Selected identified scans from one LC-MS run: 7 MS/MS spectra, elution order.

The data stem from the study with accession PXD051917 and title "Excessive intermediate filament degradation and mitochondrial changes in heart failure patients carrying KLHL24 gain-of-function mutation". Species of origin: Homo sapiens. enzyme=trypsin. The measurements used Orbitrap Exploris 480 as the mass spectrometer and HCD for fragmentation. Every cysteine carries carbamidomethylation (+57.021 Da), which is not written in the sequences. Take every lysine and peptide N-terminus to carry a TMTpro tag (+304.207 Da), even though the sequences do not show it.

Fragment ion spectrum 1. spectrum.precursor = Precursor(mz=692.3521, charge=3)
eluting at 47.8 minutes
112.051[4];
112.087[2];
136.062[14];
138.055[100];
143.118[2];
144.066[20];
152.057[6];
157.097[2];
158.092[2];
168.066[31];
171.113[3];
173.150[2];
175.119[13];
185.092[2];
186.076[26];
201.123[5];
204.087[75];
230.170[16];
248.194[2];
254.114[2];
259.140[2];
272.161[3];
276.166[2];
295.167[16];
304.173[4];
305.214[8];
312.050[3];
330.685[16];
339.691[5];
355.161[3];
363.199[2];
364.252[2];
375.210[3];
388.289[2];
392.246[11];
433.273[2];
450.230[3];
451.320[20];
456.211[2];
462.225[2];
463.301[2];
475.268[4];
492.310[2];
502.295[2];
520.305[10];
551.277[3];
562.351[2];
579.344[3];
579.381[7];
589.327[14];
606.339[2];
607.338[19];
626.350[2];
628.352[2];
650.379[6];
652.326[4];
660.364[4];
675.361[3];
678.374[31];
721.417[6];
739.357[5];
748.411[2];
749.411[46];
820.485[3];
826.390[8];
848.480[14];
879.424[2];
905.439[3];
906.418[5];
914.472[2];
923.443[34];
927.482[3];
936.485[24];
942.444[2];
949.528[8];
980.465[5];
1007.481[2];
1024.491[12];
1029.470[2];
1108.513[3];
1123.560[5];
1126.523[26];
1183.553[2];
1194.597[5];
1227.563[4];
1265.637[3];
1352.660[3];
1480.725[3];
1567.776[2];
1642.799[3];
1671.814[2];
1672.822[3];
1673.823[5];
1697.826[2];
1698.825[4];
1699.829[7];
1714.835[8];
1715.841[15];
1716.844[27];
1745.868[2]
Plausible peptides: {"SQSAAVTPSSTTSSTR plus O-linked sugar of composition HexNAc1 (+203.079 Da), site not determined": "probable"}
Ions assigned: imm. R-NH3 112.087 | ox HexNAc fragment 138.055 | AV-CO internal 143.118 | ox HexNAc fragment 144.066 | PS-CO internal 157.097 | y1-NH3 158.092 | ox HexNAc-2H2O 168.066 | AV internal 171.113 | y1 175.119 | PS internal 185.092 | ox HexNAc-H2O 186.076 | VT internal 201.123 | ox HexNAc 204.087 | y2-NH3 259.140 | AVT internal 272.161 | y2 276.166 | whole tag 305.214 | y3 363.199 | a1 364.252 | b1 392.246 | y4 450.230 | y9 2+ 462.225 | a2 492.310 | b2-H2O 502.295 | b2 520.305 | y5 551.277 | a3 579.344 | b3-H2O 589.327 | b3 607.338 | a4 650.379 | y6 652.326 | b4-H2O 660.364 | b4 678.374 | a5 721.417 | y7 739.357 | b5 749.411 | a6 820.485 | y8 826.390 | b6 848.480 | y9-H2O 905.439 | y9-NH3 906.418 | y9 923.443 | Y0 2+ 936.485 | b7 949.528 | y10 1024.491 | y11 1123.560 | y12 1194.597 | y13 1265.637 | y14 1352.660 | y15 1480.725

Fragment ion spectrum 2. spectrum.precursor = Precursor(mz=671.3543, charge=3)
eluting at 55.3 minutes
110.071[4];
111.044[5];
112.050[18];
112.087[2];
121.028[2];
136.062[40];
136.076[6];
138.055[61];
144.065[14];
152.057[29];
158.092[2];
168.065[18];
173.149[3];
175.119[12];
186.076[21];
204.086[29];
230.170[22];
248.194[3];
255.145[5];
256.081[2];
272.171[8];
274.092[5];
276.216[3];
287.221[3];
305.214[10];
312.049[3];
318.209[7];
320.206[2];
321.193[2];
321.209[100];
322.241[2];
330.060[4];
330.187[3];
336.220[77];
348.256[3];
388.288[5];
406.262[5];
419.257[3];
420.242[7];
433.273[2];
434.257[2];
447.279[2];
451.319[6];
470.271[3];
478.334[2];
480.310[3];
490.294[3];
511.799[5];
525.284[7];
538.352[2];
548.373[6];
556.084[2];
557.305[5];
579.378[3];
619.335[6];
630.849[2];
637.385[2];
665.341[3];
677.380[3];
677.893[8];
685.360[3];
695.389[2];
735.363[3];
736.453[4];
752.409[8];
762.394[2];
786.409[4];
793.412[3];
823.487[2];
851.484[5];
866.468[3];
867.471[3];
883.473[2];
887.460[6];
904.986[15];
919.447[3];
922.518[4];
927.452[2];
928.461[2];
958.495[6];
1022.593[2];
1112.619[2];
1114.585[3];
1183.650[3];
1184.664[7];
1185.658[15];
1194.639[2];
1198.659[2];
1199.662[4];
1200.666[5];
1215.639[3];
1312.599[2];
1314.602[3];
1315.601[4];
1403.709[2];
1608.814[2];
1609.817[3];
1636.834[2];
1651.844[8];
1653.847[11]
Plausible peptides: {"TSTTGVATTQSPTPR + O-linked sugar of composition HexNAc1 (+203.079 Da) (site open)": "probable"}
Ions assigned: imm. R-NH3 112.087 | ox HexNAc fragment 138.055 | ox HexNAc fragment 144.065 | y1-NH3 158.092 | ox HexNAc-2H2O 168.065 | y1 175.119 | ox HexNAc-H2O 186.076 | ox HexNAc 204.086 | y2-NH3 255.145 | y2 272.171 | whole tag 305.214 | b1 406.262 | y4 470.271 | y5 557.305 | b4-H2O 677.380 | y6 685.360 | b4 695.389 | b5 752.409 | y7 786.409 | a6 823.487 | b6 851.484 | y8 887.460 | Y0 2+ 904.986 | b7 922.518 | y9 958.495 | y11 1114.585 | y12 1215.639 | y14 1403.709

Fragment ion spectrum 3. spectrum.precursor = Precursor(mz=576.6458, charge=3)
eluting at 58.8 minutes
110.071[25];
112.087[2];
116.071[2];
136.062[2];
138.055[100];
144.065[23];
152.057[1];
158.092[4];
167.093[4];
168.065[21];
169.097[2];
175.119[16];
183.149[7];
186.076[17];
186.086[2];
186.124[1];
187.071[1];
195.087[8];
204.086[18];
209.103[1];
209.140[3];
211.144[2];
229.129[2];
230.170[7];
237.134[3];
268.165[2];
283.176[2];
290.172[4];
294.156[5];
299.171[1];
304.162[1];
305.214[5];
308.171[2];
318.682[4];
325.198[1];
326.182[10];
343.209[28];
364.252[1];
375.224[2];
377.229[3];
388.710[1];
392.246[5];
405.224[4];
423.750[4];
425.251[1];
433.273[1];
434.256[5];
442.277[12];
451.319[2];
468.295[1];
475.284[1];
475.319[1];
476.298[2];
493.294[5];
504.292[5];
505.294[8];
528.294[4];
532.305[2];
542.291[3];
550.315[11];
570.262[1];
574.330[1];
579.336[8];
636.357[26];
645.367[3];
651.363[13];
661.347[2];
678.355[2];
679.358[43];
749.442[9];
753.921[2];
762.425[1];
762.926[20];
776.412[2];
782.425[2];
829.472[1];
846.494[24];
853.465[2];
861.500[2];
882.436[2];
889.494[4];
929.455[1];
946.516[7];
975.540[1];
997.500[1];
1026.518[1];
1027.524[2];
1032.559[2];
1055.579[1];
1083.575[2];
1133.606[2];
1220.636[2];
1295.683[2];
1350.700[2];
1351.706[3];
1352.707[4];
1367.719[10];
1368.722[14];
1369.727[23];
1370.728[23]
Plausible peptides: {"STGEPLGHVPAR and O-linked sugar of composition HexNAc1 (+203.079 Da), position not fixed by the fragments": "probable"}
Ions assigned: imm. H 110.071 | imm. R-NH3 112.087 | ox HexNAc fragment 138.055 | ox HexNAc fragment 144.065 | y1-NH3 158.092 | GH-CO internal 167.093 | ox HexNAc-2H2O 168.065 | PA internal 169.097 | y1 175.119 | PL-CO internal 183.149 | ox HexNAc-H2O 186.076 | GE internal 187.071 | GH internal 195.087 | ox HexNAc 204.086 | HV-CO internal 209.140 | PL internal 211.144 | y2-NH3 229.129 | HV internal 237.134 | PLG internal 268.165 | y5 2+ 290.172 | GHV internal 294.156 | whole tag 305.214 | LGH internal 308.171 | y6 2+ 318.682 | y3-H2O 325.198 | y3-NH3 326.182 | y3 343.209 | a1 364.252 | y7 2+ 375.224 | b1 392.246 | PLGH internal 405.224 | y8 2+ 423.750 | y4-NH3 425.251 | y4 442.277 | b2-H2O 475.284 | b2 493.294 | PLGHV internal 504.292 | b3-H2O 532.305 | b8 2+ 542.291 | b3 550.315 | y5 579.336 | y6 636.357 | a4 651.363 | b4-H2O 661.347 | b4 679.358 | y7 749.442 | Y0 2+ 762.926 | b5 776.412 | y8-NH3 829.472 | y8 846.494 | a6 861.500 | b6 889.494 | b7 946.516 | y9 975.540 | y10 1032.559 | a8 1055.579 | b8 1083.575 | y11 1133.606

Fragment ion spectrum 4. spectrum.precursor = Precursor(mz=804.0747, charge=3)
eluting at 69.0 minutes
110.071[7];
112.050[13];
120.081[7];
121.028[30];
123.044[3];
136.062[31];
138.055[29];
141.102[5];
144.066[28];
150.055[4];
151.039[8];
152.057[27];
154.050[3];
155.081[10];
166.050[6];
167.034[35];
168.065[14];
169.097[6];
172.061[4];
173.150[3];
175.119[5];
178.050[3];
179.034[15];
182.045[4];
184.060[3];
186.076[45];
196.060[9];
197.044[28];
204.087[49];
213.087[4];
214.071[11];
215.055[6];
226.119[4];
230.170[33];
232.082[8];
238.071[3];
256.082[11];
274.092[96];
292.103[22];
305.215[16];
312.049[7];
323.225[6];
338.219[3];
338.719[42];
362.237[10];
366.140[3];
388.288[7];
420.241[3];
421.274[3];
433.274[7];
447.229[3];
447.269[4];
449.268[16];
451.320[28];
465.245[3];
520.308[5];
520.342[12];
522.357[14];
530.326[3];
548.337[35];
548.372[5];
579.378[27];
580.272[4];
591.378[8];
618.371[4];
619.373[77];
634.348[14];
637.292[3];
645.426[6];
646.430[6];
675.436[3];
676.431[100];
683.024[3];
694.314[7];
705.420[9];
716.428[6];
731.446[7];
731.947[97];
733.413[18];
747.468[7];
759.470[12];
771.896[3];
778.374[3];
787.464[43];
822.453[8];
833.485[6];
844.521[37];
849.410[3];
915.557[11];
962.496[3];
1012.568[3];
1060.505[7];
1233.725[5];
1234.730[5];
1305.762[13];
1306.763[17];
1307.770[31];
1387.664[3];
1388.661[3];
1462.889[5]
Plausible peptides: {"GS(+947.32)VAPAPGAK": "probable"}
Error: -0.3 ppm | Bond coverage: 9 of 9 | Organism: Homo sapiens
Ions assigned: ox HexNAc fragment 138.055 | AP-CO internal 141.102 | ox HexNAc fragment 144.066 | PG internal 155.081 | ox HexNAc-2H2O 168.065 | AP internal 169.097 | ox HexNAc-H2O 186.076 | ox HexNAc 204.087 | APG internal 226.119 | ox NeuAc-H2O 274.092 | ox NeuAc 292.103 | whole tag 305.215 | y4 2+ 338.719 | b1 362.237 | ox HexHexNAc 366.140 | a2 421.274 | b2 449.268 | y1 451.320 | a3 520.342 | y2 522.357 | b3-H2O 530.326 | b3 548.337 | y3 579.378 | a4 591.378 | b4 619.373 | y4 676.431 | b5 716.428 | Y0 2+ 731.947 | y5 747.468 | a6 759.470 | b6 787.464 | Y1 2+ 833.485 | y6 844.521 | y7 915.557 | b9 1012.568 | Y0 1462.889

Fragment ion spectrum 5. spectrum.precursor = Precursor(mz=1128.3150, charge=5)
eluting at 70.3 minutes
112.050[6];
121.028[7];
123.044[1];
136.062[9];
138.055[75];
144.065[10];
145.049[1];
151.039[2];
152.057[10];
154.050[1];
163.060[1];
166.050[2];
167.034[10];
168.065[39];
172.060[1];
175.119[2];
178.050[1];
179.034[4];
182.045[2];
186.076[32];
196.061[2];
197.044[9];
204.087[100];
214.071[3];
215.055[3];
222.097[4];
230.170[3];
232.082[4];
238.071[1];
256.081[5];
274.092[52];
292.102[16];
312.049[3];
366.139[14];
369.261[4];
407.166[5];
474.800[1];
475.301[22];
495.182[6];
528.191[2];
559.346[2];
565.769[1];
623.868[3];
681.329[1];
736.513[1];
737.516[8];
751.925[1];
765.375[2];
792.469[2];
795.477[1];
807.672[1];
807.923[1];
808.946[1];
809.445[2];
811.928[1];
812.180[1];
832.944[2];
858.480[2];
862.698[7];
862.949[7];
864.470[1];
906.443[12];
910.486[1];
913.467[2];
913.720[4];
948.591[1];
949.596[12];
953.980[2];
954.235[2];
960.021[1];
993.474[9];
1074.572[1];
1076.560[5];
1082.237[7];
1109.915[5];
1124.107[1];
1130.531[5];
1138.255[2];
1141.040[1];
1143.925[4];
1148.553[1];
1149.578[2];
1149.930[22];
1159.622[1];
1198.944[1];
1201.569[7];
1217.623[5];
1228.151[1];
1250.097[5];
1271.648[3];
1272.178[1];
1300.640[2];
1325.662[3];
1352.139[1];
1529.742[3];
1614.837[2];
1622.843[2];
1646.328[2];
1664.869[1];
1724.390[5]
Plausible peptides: {"KPDPAEQQNVTQVAHSPQGYNTAR plus an N-glycan near 2393 Da; its composition is open": "probable"}
Ions assigned: ox HexNAc fragment 138.055 | ox HexNAc fragment 144.065 | ox HexNAc-2H2O 168.065 | y1 175.119 | ox HexNAc-H2O 186.076 | ox HexNAc 204.087 | ox NeuAc-H2O 274.092 | ox NeuAc 292.102 | ox HexHexNAc 366.139 | b1 2+ 369.261 | b3 2+ 475.301 | ox Hex2HexNAc 528.191 | b5 2+ 559.346 | y10 2+ 565.769 | b6 2+ 623.868 | y6 681.329 | b1 737.516 | b8 2+ 751.925 | y14 2+ 765.375 | b9 2+ 808.946 | b9 2+ isotope 809.445 | Y0 4+ 811.928 | Y0 4+ isotope 812.180 | b10 2+ 858.480 | Y1 4+ 862.698 | Y1 4+ isotope 862.949 | y8 906.443 | Y2 4+ 913.467 | Y2 4+ isotope 913.720 | b3 949.596 | Y3 4+ 953.980 | Y3 4+ isotope 954.235 | y9 993.474 | Y0 3+ 1082.237 | y10 1130.531 | y21 2+ 1148.553 | Y1 3+ 1149.930 | y11 1201.569 | Y2 3+ 1217.623 | Y3 3+ 1271.648 | y12 1300.640 | Y4 3+ 1325.662 | y14 1529.742 | Y0 2+ 1622.843 | Y1 2+ 1724.390

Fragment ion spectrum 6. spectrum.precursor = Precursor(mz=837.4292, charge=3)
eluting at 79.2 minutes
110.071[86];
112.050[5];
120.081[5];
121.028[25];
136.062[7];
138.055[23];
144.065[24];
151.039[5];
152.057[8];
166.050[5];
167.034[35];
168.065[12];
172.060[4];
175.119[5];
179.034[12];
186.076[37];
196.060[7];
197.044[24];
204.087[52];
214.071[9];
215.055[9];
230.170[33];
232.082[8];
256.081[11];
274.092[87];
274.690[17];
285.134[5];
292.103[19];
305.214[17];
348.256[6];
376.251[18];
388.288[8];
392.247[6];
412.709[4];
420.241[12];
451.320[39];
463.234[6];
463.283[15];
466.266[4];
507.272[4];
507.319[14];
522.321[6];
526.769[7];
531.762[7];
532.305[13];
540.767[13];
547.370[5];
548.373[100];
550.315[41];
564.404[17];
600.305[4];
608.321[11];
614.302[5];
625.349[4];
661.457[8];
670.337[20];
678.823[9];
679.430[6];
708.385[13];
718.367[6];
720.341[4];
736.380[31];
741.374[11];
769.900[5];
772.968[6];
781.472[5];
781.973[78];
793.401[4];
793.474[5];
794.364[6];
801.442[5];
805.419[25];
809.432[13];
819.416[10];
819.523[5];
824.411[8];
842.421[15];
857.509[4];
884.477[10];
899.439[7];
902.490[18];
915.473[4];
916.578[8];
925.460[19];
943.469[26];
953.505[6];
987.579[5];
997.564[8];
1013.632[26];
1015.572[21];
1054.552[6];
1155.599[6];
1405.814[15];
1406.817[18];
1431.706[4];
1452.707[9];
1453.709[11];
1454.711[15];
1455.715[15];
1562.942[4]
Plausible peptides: {"ASSPPGTLPK and O-linked sugar of composition HexNAc1Hex1NeuAc2 (+947.323 Da), position not fixed by the fragments": "probable"}
Ions assigned: ox HexNAc fragment 138.055 | ox HexNAc fragment 144.065 | ox HexNAc-2H2O 168.065 | ox HexNAc-H2O 186.076 | ox HexNAc 204.087 | ox NeuAc-H2O 274.092 | y2 2+ 274.690 | ox NeuAc 292.103 | whole tag 305.214 | a1 348.256 | b1 376.251 | y1 451.320 | b2 463.283 | PPGTL internal 466.266 | y7 2+ 507.319 | a3 522.321 | b3-H2O 532.305 | y2 548.373 | b3 550.315 | y3 661.457 | Y0 2+ 781.973 | b6 801.442 | y5 819.523 | b7-H2O 884.477 | b7 902.490 | y6 916.578 | a8 987.579 | b8-H2O 997.564 | y7 1013.632 | b8 1015.572 | Y0 1562.942

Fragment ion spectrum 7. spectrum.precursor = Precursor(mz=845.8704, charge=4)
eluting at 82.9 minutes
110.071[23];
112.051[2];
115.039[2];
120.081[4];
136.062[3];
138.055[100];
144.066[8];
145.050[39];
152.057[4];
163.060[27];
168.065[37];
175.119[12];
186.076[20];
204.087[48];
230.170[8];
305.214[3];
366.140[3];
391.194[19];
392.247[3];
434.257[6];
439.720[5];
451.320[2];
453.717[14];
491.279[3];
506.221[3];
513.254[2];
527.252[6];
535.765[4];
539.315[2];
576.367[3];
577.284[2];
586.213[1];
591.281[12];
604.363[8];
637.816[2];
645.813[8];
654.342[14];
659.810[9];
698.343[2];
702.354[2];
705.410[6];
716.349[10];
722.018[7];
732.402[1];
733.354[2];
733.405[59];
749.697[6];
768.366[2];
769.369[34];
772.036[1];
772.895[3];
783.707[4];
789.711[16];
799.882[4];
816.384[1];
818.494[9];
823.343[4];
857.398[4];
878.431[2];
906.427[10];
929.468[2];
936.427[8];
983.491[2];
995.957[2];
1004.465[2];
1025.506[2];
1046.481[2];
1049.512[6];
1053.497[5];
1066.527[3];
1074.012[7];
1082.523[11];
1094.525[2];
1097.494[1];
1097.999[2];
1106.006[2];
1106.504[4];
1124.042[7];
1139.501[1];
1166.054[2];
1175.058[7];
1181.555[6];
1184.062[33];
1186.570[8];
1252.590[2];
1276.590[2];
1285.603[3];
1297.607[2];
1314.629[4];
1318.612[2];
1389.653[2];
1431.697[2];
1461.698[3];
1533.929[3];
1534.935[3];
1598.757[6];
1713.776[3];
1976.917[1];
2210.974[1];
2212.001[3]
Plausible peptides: {"SFDDHFQHLLN(+1216.42)DSER": "probable"}
Error: -0.3 ppm | Bond coverage: 13 of 14 | Organism: Homo sapiens
Ions assigned: imm. H 110.071 | imm. F 120.081 | ox HexNAc fragment 138.055 | ox HexNAc fragment 144.066 | ox HexNAc-2H2O 168.065 | y1 175.119 | ox HexNAc-H2O 186.076 | ox HexNAc 204.087 | whole tag 305.214 | ox HexHexNAc 366.140 | y3 391.194 | b1 392.247 | b5 2+ 453.717 | y4 506.221 | b6 2+ 527.252 | b2 539.315 | b7 2+ 591.281 | b3 654.342 | b8 2+ 659.810 | y11 2+ 698.343 | b9 2+ 716.349 | Y0 3+ 722.018 | y6 733.354 | b4 769.369 | b10 2+ 772.895 | Y1 3+ 789.711 | Y2 3+ 857.398 | b12-H2O 2+ 878.431 | b5 906.427 | y8 983.491 | a6 1025.506 | b6 1053.497 | Y0 2+ 1082.523 | y9-NH3 1094.525 | b7 1181.555 | Y1 2+ 1184.062 | Y2 2+ 1285.603 | b8 1318.612 | b9 1431.697